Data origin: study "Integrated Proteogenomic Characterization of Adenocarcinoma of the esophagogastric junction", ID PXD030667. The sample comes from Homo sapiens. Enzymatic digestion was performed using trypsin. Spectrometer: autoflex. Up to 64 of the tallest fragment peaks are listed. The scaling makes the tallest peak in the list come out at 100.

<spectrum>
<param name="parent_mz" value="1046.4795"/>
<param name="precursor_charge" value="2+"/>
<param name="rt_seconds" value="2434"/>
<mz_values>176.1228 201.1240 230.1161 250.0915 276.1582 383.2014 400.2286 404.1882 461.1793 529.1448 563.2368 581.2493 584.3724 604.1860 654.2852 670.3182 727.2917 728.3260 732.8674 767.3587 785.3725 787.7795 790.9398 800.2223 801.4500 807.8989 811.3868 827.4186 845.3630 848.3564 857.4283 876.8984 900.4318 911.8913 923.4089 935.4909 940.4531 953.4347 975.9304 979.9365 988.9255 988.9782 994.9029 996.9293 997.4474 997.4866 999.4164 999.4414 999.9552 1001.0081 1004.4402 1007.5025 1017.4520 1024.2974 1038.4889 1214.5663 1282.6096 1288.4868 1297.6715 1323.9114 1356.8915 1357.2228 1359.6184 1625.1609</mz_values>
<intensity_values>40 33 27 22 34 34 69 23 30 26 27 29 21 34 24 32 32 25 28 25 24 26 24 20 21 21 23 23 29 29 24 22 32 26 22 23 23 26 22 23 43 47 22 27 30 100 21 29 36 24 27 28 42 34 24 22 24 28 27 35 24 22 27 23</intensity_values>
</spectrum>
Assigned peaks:
400.2286: y3
1359.6184: y12
785.3725: y14²⁺
999.4414: b9
383.2014: y3-NH3
940.4531: y17-H3PO4²⁺
997.4866: prec-H3PO4²⁺
Top candidate: GGLNT(+79.97)PLHESDFSGVTPQR [65%]
Measured neutral mass: 2090.944 Da